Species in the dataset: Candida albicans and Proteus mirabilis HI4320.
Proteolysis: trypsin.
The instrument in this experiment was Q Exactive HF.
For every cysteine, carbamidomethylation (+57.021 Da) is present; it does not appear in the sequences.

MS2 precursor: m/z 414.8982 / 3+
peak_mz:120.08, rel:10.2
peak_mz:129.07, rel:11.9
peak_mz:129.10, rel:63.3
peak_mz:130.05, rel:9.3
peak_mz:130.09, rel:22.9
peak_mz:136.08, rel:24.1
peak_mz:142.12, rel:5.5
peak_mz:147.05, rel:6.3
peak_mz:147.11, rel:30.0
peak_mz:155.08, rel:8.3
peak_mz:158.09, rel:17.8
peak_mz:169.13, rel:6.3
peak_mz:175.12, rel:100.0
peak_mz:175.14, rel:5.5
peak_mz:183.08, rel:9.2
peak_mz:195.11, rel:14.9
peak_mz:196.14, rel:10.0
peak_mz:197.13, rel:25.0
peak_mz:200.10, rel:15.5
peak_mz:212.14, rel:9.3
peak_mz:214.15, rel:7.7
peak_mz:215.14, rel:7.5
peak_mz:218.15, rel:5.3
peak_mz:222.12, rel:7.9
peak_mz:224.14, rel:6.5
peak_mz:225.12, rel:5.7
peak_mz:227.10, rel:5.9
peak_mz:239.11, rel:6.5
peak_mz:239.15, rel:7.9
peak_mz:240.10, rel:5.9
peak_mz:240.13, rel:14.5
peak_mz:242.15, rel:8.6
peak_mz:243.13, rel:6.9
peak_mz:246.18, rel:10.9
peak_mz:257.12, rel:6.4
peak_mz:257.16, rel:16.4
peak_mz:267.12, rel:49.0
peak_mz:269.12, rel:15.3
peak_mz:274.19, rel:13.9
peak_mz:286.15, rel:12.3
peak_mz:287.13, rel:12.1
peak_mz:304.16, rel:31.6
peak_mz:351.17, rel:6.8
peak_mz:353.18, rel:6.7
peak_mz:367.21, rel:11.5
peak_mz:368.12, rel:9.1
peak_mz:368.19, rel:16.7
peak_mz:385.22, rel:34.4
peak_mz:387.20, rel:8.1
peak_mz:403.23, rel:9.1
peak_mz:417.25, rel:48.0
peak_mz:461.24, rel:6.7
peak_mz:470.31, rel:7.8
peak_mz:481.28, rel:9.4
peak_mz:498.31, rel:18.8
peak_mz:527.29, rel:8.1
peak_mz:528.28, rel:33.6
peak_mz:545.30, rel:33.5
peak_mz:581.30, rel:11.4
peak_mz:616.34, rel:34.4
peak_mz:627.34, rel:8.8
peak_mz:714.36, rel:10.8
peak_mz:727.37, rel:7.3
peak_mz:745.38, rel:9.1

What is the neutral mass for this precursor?
The neutral mass is 1241.673 Da, from (m/z − 1.00728) × 3.

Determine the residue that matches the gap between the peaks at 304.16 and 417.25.
Spacing 113.09 -> leucine or isoleucine (L/I), residue mass 113.08.

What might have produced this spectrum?
KQQIEAQIER
How sure: very high

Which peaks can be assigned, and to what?
175.12 -> y1 | 304.16 -> y2 | 417.25 -> y3 | 545.30 -> y4 | 616.34 -> y5 | 745.38 -> y6 | 257.16 -> b2 | 385.22 -> b3 | 498.31 -> b4 | 627.34 -> b5 | 158.09 -> y1-NH3 | 286.15 -> y2-H2O | 287.13 -> y2-NH3 | 527.29 -> y4-H2O | 528.28 -> y4-NH3 | 727.37 -> y6-H2O | 239.15 -> b2-H2O | 240.13 -> b2-NH3 | 120.08 -> b2-H2O^2+ | 367.21 -> b3-H2O | 368.19 -> b3-NH3 | 481.28 -> b4-NH3 | 470.31 -> a4 | 200.10 -> internal AQ | 214.15 -> internal QI-CO | 215.14 -> internal IE-CO | 225.12 -> internal IE-H2O | 242.15 -> internal QI | 243.13 -> internal IE | 257.12 -> internal QQ

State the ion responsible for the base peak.
At m/z 175.12: y1, corresponding to the last residue (R), charge 1+.

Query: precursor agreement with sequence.
theoretical_mz=414.8982; error=0.0 ppm.

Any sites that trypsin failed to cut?
1; cleavage was missed after K1.